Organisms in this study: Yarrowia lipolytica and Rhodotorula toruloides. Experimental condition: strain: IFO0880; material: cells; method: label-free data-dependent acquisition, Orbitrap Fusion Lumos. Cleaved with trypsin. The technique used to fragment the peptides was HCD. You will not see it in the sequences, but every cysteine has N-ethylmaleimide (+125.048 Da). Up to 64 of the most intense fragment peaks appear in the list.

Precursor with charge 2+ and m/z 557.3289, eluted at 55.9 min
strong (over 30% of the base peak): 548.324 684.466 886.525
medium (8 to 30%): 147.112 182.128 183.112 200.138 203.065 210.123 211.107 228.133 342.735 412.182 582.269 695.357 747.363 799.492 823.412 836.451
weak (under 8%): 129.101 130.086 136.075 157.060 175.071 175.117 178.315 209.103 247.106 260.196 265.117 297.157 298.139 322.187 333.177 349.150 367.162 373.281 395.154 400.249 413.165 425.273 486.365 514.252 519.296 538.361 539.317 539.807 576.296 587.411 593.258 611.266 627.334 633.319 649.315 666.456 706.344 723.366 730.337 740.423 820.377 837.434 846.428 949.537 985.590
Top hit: QVSDPTLLIK
P(correct): 0.99
PTMs: none | Chemical formula: C50H88N12O16 | Matched intensity: 70% | Backbone bonds with an ion: 9 of 9 | Order not shown by the fragments: none
Matched peaks: y1 = 147.112, y2 = 260.196, y3 = 373.281, y4 = 486.365, y5 = 587.411, y6 = 684.466, y6²⁺ = 342.735, y7 = 799.492, y7²⁺ = 400.249, y8 = 886.525, y9 = 985.590, b2 = 228.133, y1-H2O = 129.101, y1-NH3 = 130.086, y6-H2O = 666.456, b2-H2O = 210.123, b2-NH3 = 211.107, b3-H2O = 297.157, b3-NH3 = 298.139, b4-H2O = 412.182, b4-NH3 = 413.165, b6-NH3 = 611.266, b7-H2O = 723.366, b8-H2O = 836.451, b8-NH3 = 837.434, b9-H2O = 949.537, a2 = 200.138, p-H2O²⁺ = 548.324, int SD-CO = 175.071, int SD = 203.065, int PTLL = 425.273, int PTLLI = 538.361